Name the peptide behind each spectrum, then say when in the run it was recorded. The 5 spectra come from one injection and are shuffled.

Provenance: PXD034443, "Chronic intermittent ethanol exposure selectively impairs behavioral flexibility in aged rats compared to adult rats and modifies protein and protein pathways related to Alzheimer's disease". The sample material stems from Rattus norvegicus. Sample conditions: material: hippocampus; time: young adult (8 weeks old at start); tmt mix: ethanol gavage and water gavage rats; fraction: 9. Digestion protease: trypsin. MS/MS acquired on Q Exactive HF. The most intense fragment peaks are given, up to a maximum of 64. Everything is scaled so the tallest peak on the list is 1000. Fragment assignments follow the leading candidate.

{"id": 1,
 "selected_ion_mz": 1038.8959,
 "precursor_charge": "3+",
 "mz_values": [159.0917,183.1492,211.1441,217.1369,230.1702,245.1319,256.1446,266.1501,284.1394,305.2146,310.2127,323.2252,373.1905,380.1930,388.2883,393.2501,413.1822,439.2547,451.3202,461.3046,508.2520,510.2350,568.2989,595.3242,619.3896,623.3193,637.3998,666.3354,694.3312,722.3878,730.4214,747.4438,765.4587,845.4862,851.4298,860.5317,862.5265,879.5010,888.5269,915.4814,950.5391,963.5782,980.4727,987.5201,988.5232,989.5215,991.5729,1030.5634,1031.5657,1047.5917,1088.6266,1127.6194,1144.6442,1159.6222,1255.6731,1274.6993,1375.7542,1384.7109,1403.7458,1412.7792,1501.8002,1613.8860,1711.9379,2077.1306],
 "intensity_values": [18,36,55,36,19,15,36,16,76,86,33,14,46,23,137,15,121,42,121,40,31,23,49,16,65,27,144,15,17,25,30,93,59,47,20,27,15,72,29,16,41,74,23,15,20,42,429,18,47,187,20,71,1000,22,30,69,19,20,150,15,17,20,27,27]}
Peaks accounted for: y1 at 451.3202; y2 at 637.3998; y3 at 765.4587; y4 at 879.5010; y5 at 950.5391; y6 at 1047.5917; y7 at 1144.6442; y10 at 1501.8002; y12 at 1711.9379; b2 at 245.1319; b3 at 373.1905; b5 at 991.5729; b6 at 1088.6266; b7 at 1274.6993; b8 at 1403.7458; b10 at 1613.8860; y2-H2O at 619.3896; y3-H2O at 747.4438; y6-NH3 at 1030.5634; y7-NH3 at 1127.6194; y8-H2O at 1255.6731; y9-H2O at 1384.7109; a2 at 217.1369; a5 at 963.5782; a8 at 1375.7542; internal PL-CO at 183.1492; internal PL at 211.1441; internal PW-CO at 256.1446; internal PPA at 266.1501; internal PW at 284.1394; internal PLV at 310.2127; internal PPAN at 380.1930; internal PWE at 413.1822; internal EPLV at 439.2547; internal PPANQ at 508.2520; internal PWEP at 510.2350; internal PLVEE at 568.2989; internal PWEPL at 623.3193; internal PPANQW at 694.3312; internal PWEPLV at 722.3878; internal K[TMTpro]PWE at 845.4862; internal LQWK[TMTpro] at 860.5317; imm. W at 159.0917; cleaved tag at 305.2146
Candidate: MLQWK[TMTpro]PWEPLVEEPPANQWK[TMTpro]
Match confidence: 99%
Retention time: 96.6 min

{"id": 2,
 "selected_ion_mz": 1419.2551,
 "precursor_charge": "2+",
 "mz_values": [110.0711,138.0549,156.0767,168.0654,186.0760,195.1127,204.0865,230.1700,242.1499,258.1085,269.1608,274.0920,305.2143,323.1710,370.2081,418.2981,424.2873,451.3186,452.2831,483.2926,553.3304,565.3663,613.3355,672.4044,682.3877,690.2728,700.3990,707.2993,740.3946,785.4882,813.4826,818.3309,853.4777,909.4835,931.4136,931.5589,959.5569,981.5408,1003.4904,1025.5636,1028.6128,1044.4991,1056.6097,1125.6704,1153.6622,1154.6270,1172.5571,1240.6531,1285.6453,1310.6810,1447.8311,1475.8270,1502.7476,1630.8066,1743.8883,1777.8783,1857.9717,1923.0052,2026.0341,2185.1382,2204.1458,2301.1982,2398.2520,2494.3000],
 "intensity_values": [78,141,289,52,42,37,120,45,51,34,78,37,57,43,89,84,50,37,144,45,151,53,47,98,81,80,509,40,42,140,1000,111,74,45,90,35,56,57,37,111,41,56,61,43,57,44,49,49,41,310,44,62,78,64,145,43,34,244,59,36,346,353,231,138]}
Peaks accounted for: y1 at 156.0767; y2 at 269.1608; y3 at 370.2081; y4 at 483.2926; y6 at 740.3946; y7 at 853.4777; y8 at 981.5408; b1 at 452.2831; b2 at 553.3304; b3 at 700.3990; b4 at 813.4826; b6 at 1025.5636; b8 at 1240.6531; b10 at 1502.7476; b11 at 1630.8066; b12 at 1743.8883; b3-H2O at 682.3877; a1 at 424.2873; a3 at 672.4044; a4 at 785.4882; internal QL at 242.1499; internal QE at 258.1085; internal PDQSFD at 690.2728; imm. H at 110.0711; cleaved tag at 305.2143
Candidate: [TMTpro]-FTFIPDQSFDQLLQLQEITLH
Match confidence: 99%
Retention time: 107.5 min

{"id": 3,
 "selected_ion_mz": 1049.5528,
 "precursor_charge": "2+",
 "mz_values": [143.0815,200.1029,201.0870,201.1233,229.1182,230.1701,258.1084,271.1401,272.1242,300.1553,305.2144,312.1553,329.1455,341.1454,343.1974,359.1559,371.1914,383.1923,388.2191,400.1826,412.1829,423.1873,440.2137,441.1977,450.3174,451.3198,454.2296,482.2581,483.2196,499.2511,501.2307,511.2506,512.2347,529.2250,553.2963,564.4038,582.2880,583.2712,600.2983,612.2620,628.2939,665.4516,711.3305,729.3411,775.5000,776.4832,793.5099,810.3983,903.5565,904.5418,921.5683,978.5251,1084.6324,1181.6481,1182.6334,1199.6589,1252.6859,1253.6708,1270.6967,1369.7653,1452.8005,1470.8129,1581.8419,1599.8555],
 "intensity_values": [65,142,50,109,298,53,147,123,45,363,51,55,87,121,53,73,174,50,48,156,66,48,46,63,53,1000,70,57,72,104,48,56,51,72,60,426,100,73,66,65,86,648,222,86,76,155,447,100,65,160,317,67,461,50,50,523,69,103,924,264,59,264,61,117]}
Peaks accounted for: y1 at 451.3198; y2 at 564.4038; y3 at 665.4516; y4 at 793.5099; y5 at 921.5683; y6 at 1084.6324; y7 at 1199.6589; y8 at 1270.6967; y9 at 1369.7653; y10 at 1470.8129; y11 at 1599.8555; b2 at 229.1182; b3 at 300.1553; b4 at 371.1914; b5 at 499.2511; b6 at 628.2939; b7 at 729.3411; y4-H2O at 775.5000; y4-NH3 at 776.4832; y5-H2O at 903.5565; y5-NH3 at 904.5418; y7-H2O at 1181.6481; y7-NH3 at 1182.6334; y8-H2O at 1252.6859; y8-NH3 at 1253.6708; y10-H2O at 1452.8005; y11-H2O at 1581.8419; b7-H2O at 711.3305; b8-H2O at 810.3983; a2 at 201.1233; a4 at 343.1974; a6 at 600.2983; internal AA at 143.0815; internal AQ at 200.1029; internal EA at 201.0870; internal QE at 258.1084; internal AAQ at 271.1401; internal EAA at 272.1242; internal AQE at 329.1455; internal QET-H2O at 341.1454; internal QET at 359.1559; internal EAAQ at 400.1826; cleaved tag at 305.2144
Candidate: VEAAQETVADYQQTIK[TMTpro]
Match confidence: 99%
Retention time: 61.9 min

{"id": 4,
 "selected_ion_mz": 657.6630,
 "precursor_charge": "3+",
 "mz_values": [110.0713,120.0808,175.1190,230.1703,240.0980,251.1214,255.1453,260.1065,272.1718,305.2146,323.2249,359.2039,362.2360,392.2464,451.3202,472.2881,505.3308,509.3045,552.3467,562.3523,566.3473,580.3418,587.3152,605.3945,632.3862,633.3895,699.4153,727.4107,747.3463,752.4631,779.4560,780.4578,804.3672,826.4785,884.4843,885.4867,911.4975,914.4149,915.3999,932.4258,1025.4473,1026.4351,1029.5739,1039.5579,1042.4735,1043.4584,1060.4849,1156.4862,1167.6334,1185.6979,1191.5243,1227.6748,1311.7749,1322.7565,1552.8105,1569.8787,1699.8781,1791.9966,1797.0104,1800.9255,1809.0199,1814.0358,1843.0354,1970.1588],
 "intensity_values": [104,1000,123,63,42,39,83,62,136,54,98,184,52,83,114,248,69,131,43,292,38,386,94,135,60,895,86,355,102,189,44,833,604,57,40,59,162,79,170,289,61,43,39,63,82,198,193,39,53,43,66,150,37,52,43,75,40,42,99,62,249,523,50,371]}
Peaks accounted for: y1 at 175.1190; y2 at 272.1718; y3 at 359.2039; y4 at 472.2881; y5 at 587.3152; y6 at 747.3463; y7 at 804.3672; y8 at 932.4258; y9 at 1060.4849; y10 at 1191.5243; b1 at 392.2464; b2 at 505.3308; b3 at 562.3523; b4 at 633.3895; b5 at 780.4578; b6 at 911.4975; b7 at 1039.5579; y2-NH3 at 255.1453; y8-H2O at 914.4149; y8-NH3 at 915.3999; y9-H2O at 1042.4735; y9-NH3 at 1043.4584; a4 at 605.3945; a5 at 752.4631; internal MQ at 260.1065; imm. F at 120.0808; cleaved tag at 305.2146
Candidate: [TMTpro]-SLGAFMQQGC[Carbamidomethyl]DISPR
Match confidence: 99%
Retention time: 80.8 min

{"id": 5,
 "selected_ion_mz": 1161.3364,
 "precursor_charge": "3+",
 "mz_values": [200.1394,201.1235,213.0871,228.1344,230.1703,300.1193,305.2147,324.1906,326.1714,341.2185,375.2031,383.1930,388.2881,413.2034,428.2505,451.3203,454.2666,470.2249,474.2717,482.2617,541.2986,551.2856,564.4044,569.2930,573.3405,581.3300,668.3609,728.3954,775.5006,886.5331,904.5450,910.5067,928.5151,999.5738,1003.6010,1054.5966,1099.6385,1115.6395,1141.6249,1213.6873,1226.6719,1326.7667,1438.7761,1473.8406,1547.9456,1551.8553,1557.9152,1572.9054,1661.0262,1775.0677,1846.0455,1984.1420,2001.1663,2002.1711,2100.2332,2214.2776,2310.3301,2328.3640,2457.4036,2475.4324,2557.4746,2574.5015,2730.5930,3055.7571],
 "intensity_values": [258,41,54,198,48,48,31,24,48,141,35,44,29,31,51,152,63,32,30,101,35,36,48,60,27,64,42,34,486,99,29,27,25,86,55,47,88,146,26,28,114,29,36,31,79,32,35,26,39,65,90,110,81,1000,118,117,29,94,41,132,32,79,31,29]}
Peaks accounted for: y1 at 451.3203; y2 at 564.4044; y4 at 775.5006; y5 at 904.5450; y7 at 1115.6395; y8 at 1547.9456; y9 at 1661.0262; y10 at 1775.0677; y12 at 2001.1663; y13 at 2100.2332; y14 at 2214.2776; b2 at 228.1344; b3 at 341.2185; b4 at 428.2505; y5-H2O at 886.5331; y12-NH3 at 1984.1420; y15-NH3 at 2310.3301; y16-NH3 at 2457.4036; b3-NH3 at 324.1906; a2 at 200.1394; internal IS at 201.1235; internal PD at 213.0871; internal SPD at 300.1193; internal PDL at 326.1714; internal FLN at 375.2031; internal PDLG at 383.1930; internal ISPD at 413.2034; internal VFLN at 474.2717; internal PDLGV at 482.2617; internal PEPNI at 551.2856; internal PDLGVV at 581.3300; cleaved tag at 305.2147
Candidate: NLISPDLGVVFLNVPENLK[TMTpro]NPEPNIK[TMTpro]
Match confidence: 99%
Retention time: 103.3 min